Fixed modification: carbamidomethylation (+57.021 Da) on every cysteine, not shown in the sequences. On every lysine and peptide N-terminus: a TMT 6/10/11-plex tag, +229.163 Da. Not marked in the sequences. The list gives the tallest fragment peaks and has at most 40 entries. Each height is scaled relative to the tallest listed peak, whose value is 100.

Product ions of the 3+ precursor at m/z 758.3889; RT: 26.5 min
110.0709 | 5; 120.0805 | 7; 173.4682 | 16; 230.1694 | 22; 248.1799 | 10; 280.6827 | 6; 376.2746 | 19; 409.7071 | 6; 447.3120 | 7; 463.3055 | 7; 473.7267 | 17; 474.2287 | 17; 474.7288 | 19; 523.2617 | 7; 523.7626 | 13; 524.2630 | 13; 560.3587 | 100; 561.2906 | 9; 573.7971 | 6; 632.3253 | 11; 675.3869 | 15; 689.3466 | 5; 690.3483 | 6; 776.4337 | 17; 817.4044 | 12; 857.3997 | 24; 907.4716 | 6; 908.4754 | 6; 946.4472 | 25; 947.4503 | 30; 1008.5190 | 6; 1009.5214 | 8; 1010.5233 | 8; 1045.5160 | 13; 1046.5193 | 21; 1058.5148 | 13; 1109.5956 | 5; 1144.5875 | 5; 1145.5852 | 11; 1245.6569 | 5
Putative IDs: not identified
Precursor neutral mass: 2272.145 Da

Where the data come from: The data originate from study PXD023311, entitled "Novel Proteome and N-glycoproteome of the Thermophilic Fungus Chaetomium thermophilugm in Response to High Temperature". The sample material stems from Thermochaetoides thermophila. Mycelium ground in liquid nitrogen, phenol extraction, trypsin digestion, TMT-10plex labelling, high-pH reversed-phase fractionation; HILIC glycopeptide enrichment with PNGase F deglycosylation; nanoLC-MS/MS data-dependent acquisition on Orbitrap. Conditions of this sample: strain: CGMCC 3.17990; material: mycelium; medium: CCM medium; time: 3 days growth; temperature: 30, 50 and 55 °C mixed in one TMT set; fraction: 13. Proteins were digested with trypsin. Peptides were fragmented with HCD and the spectra were recorded on Q Exactive Plus.